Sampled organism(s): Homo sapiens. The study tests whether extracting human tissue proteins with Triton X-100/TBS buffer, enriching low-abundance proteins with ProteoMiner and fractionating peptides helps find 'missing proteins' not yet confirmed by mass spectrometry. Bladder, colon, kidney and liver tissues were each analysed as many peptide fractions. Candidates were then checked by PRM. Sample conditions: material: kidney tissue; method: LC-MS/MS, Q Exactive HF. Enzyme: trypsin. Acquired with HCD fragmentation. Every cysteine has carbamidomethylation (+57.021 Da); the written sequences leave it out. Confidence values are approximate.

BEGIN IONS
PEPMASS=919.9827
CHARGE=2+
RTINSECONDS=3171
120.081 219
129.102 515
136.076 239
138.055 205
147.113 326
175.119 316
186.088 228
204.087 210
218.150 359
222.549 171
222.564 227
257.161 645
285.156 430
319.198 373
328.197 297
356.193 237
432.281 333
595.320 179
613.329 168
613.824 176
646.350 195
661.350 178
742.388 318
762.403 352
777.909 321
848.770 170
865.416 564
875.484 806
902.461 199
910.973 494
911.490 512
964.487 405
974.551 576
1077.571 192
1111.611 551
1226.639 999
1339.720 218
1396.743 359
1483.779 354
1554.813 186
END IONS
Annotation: 147.11: y1+ +K, 218.15: y2+ +A, 319.20: y3+ +T, 432.28: y4+ +L, 661.35: y6+ +ND, 762.40: y7+ +T, 875.48: y8+ +L, 974.55: y9+ +V, 1111.61: y10+ +H, 1226.64: y11+ +N[Deamidated], 613.82: y11++, 1339.72: y12+ +L, 1396.74: y13+ +G, 1483.78: y14+ +S, 742.39: y14++, 1554.81: y15+ +A, 777.91: y15++, 186.09: b3+ +AGG, 285.16: b4+ +V, 356.19: b5+ +A, 613.33: b8+ +SGL, 865.42: b10+ +N[Deamidated]H, 964.49: b11+ +V, 1077.57: b12+ +L, 129.10: y1-H2O+, 595.32: b8-H2O+, 257.16: a4+, 328.20: a5+, 910.97: parent-H2O++
Leading candidate: AGGVASGLN[Deamidated]HVLTNDLTAK
Match probability: 99%
Elemental formula: C78H131N23O28
Mass error: -1.4 ppm
Intensity explained: 81%
Protein: Scinderin (SCIN, Q9Y6U3)
Position in protein: 119-137
Precursor neutral mass: 1837.951 Da
Stretches of unproven order: A1-G3, N14-D15